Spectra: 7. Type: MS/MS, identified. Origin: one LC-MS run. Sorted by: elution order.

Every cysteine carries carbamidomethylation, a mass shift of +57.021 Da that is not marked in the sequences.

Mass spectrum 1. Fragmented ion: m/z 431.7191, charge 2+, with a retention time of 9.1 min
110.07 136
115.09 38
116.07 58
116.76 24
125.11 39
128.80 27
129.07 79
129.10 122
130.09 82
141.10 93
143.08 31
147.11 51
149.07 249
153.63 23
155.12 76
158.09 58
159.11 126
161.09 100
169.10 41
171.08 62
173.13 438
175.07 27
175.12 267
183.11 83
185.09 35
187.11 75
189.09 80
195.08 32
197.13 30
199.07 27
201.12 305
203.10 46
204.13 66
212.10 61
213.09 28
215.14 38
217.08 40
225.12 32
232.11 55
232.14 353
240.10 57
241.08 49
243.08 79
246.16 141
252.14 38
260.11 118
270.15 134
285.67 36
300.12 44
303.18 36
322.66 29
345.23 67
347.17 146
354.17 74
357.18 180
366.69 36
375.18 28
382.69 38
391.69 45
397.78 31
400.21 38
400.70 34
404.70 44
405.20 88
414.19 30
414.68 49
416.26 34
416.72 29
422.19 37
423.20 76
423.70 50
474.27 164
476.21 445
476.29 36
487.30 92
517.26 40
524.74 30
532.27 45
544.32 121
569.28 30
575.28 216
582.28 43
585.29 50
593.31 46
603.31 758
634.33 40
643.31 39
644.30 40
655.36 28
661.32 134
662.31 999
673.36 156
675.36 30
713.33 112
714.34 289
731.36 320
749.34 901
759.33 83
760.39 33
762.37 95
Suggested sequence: LSSVEDGR (high)
Share of listed intensity explained: 42%
Measured neutral mass: 861.424 Da
Residues the ladder does not order: none
Fragment matches: 662.31: y6, 749.34: y7, 476.21: y4, 173.13: a2, 232.14: y2, 201.12: b2, 175.12: y1, 575.28: y5, 347.17: y3, 270.15: b3-H2O, 159.11: int SV-CO, 183.11: b2-H2O, 187.11: int SV, 158.09: y1-NH3, 169.10: int SV-H2O, 644.30: y6-H2O, 322.66: y6-H2O^2

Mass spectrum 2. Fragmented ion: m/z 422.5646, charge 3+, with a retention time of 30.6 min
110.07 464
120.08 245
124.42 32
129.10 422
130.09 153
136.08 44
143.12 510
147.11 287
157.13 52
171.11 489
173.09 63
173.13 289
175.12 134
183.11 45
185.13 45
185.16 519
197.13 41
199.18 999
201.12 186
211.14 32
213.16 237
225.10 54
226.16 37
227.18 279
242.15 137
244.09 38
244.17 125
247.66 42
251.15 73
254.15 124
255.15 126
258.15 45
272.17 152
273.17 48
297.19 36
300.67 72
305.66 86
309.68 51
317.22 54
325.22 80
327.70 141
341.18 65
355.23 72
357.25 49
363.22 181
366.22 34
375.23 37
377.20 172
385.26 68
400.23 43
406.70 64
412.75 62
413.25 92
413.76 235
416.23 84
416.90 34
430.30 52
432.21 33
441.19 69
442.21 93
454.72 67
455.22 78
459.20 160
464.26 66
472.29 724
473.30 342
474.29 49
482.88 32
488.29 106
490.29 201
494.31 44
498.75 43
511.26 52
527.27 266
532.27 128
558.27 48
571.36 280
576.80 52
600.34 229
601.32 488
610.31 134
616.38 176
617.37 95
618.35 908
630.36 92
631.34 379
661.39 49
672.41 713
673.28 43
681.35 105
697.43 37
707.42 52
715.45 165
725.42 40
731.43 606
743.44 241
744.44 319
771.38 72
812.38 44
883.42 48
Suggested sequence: LVGLAMAHGSPGR (high)
Share of listed intensity explained: 15%
Measured neutral mass: 1264.672 Da
Residues the ladder does not order: H8-G9, S10-G12
Fragment matches: 185.16: a2, 110.07: immonium H, 527.27: y11^2, 213.16: b2, 610.31: y6, 175.12: y1, 681.35: y7, 442.21: y9^2, 305.66: y6^2, 416.23: y4, 341.18: y7^2, 406.70: y8^2, 576.80: y12^2, 883.42: y9, 812.38: y8, 498.75: y10^2, 416.90: precursor-NH3^3

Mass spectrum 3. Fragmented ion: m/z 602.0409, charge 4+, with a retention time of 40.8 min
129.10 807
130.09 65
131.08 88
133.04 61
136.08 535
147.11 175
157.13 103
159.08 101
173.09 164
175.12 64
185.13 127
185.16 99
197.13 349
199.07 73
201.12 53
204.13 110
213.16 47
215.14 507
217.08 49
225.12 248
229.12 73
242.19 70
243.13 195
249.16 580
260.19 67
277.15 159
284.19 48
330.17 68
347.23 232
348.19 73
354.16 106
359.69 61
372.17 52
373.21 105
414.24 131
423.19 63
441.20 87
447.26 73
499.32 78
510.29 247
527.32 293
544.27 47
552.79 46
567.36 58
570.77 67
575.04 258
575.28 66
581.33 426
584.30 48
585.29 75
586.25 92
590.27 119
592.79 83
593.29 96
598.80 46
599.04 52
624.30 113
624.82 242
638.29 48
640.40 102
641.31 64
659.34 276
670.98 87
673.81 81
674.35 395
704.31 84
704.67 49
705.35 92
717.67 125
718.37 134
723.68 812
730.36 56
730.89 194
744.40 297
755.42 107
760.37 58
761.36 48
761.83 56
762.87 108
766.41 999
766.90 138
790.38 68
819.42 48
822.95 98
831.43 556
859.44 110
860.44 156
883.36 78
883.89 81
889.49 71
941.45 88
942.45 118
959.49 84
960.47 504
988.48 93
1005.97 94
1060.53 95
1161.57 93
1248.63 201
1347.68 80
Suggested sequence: KGDILLDENCCVESLPDKDGK (fairly high)
Share of listed intensity explained: 21%
Measured neutral mass: 2404.134 Da
Residues the ladder does not order: K1-I4, E8-N9, C11-V12, S14-L15, P16-D17, K18-D19
Fragment matches: 129.10: y1-H2O, 527.32: b5, 659.34: y6, 510.29: b5-NH3, 147.11: y1, 414.24: b4, 624.30: y11^2, 204.13: y2, 859.44: y8, 755.42: b7, 640.40: b6, 988.48: y9, 704.31: y12^2, 499.32: a5, 883.36: y15^2, 447.26: y4, 330.17: y6^2, 570.77: b10-H2O^2, 130.09: y1-NH3, 641.31: y6-H2O, 133.04: immonium C(cam), 544.27: y5-H2O

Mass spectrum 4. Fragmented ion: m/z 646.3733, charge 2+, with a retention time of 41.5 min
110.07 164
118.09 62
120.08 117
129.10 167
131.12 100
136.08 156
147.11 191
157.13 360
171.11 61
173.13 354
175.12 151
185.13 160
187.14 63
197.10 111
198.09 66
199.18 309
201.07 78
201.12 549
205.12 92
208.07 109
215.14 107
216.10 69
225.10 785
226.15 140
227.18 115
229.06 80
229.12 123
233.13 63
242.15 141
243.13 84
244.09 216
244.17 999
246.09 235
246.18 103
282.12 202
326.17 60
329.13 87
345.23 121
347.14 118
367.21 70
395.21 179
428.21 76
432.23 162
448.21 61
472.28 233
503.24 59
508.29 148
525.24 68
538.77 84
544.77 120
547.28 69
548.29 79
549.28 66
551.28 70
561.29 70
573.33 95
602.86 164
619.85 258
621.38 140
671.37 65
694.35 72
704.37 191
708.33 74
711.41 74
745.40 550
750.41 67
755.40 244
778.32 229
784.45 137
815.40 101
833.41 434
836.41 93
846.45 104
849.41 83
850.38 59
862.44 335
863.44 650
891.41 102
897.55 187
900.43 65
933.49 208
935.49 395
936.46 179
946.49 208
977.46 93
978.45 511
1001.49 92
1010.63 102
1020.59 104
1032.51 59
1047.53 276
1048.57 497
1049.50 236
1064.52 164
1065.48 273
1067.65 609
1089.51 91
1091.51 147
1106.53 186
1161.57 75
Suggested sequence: SHGLLIEQGIPK (high)
Share of listed intensity explained: 31%
Measured neutral mass: 1290.732 Da
Residues the ladder does not order: Q8-G9
Fragment matches: 244.17: y2, 225.10: b2, 1067.65: y10, 1048.57: b10, 935.49: b9, 282.12: b3, 147.11: y1, 897.55: y8, 395.21: b4, 129.10: y1-H2O, 110.07: immonium H, 602.86: y11^2, 508.29: b5, 226.15: y2-H2O, 621.38: b6, 784.45: y7, 197.10: a2, 1010.63: y9, 573.33: b11^2, 367.21: a4, 750.41: b7, 671.37: y6
Probable second peptide in the scan: AIQDPAFSDGIR, 2+, precursor 645.33. Ions: 175.12: y1, 185.13: b2, 345.23: y3, 428.21: b4, 547.28: y5, 694.35: y6, 862.44: y8

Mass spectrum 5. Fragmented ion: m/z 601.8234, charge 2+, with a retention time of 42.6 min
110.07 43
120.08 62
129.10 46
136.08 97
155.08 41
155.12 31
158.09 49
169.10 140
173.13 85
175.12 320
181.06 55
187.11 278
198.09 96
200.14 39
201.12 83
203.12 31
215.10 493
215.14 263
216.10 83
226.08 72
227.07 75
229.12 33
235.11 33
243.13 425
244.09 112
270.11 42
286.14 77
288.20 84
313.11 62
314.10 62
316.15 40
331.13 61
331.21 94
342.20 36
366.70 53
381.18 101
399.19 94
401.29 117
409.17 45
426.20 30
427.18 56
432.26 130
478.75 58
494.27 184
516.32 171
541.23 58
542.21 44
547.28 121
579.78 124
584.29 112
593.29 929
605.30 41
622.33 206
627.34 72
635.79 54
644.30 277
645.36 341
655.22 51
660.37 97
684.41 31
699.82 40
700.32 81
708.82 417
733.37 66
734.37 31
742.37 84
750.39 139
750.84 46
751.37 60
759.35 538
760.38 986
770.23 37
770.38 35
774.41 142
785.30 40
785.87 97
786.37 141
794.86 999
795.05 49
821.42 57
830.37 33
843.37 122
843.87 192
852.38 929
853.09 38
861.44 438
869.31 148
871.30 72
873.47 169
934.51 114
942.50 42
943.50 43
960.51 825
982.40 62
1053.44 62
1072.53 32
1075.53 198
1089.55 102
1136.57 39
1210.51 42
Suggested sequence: IEVSNLDGSLR (high)
Share of listed intensity explained: 22%
Measured neutral mass: 1201.632 Da
Residues the ladder does not order: G8-S9
Fragment matches: 960.51: y9, 861.44: y8, 243.13: b2, 175.12: y1, 215.14: a2, 774.41: y7, 432.26: y4, 547.28: y5, 1089.55: y10, 660.37: y6, 288.20: y2, 286.14: int LDG, 158.09: y1-NH3, 943.50: y9-NH3, 942.50: y9-H2O, 316.15: int EVS, 342.20: b3, 1072.53: y10-NH3

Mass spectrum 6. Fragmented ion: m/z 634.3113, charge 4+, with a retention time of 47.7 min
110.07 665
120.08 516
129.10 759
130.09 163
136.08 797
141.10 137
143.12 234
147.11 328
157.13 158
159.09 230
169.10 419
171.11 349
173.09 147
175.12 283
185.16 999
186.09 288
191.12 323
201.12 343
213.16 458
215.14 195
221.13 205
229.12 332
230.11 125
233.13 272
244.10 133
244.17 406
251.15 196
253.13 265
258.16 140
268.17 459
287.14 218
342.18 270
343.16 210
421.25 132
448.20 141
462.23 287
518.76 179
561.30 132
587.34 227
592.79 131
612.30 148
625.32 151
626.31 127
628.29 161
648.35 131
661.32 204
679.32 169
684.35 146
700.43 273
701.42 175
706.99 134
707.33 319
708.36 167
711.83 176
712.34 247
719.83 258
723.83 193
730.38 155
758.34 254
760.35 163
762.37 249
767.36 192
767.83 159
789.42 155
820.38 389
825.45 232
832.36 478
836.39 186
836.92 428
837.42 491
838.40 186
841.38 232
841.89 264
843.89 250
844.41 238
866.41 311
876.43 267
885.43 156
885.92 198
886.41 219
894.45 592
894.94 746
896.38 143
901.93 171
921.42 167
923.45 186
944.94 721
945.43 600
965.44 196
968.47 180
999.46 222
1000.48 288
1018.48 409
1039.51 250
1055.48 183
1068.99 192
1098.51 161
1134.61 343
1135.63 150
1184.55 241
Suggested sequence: IVANTFTTYTTHTDGDIHELER (high)
Share of listed intensity explained: 30%
Measured neutral mass: 2533.216 Da
Residues the ladder does not order: I1-V2, A3-N4, T13-D14, G15-I17, H18-E21
Fragment matches: 185.16: a2, 136.08: immonium Y, 944.94: y16^2, 110.07: immonium H, 894.45: y7-NH3, 120.08: immonium F, 213.16: b2, 1018.48: y17^2, 175.12: y1, 342.18: y5^2, 843.89: y14^2, 762.37: y13^2, 712.34: y12^2+i, 1184.55: y10, 287.14: y2-NH3, 661.32: y11^2, 1068.99: y18^2, 968.47: y8, 711.83: y12^2, 679.32: y17^3, 730.38: b7-NH3, 592.79: y10^2

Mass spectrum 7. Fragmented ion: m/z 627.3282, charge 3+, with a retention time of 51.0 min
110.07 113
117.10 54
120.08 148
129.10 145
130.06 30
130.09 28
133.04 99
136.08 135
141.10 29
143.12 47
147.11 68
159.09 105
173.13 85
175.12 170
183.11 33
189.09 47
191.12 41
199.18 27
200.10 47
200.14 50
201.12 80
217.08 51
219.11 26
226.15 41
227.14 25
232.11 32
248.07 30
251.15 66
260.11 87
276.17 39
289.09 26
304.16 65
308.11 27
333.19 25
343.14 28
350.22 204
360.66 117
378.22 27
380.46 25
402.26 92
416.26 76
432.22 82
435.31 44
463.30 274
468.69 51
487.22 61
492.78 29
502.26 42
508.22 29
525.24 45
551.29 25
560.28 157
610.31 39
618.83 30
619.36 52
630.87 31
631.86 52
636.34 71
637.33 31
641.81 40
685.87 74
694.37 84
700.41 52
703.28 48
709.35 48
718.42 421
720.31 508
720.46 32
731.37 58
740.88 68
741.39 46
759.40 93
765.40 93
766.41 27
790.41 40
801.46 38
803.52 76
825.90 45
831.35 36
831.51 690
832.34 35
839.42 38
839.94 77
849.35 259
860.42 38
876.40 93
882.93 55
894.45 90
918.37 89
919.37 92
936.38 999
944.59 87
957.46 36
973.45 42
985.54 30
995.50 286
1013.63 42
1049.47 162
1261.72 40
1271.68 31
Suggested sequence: IVHLPTGIISECQQER (high)
Share of listed intensity explained: 60%
Measured neutral mass: 1878.963 Da
Residues the ladder does not order: I1-H3, P5-G7
Fragment matches: 936.38: y7, 831.51: b8, 720.31: y5, 718.42: b7, 463.30: b4, 849.35: y6, 350.22: b3, 175.12: y1, 1049.47: y8, 560.28: y4, 360.66: y5^2, 110.07: immonium H, 133.04: immonium C(cam), 919.37: y7-NH3, 918.37: y7-H2O, 944.59: b9, 173.13: int IS-CO, 432.22: y3, 201.12: int IS, 416.26: b8^2, 803.52: a8, 251.15: int HL, 304.16: y2, 700.41: b7-H2O, 217.08: int SE, 468.69: y7^2, 703.28: y5-NH3, 189.09: int SE-CO, 525.24: y8^2, 825.90: y14-NH3^2, 435.31: a4, 831.35: y6-H2O, 183.11: int IS-H2O, 289.09: int CQ

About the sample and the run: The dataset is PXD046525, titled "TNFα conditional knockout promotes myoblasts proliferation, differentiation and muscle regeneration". Sample: Mus musculus. Conditions of this sample: material: primary myoblasts; genotype: floxed control (Tnf flox); time: 2 days differentiation; extract: cytoplasmic protein fraction. Digestion protease: trypsin. The spectra come from Orbitrap Exploris 480, and fragmentation was by HCD.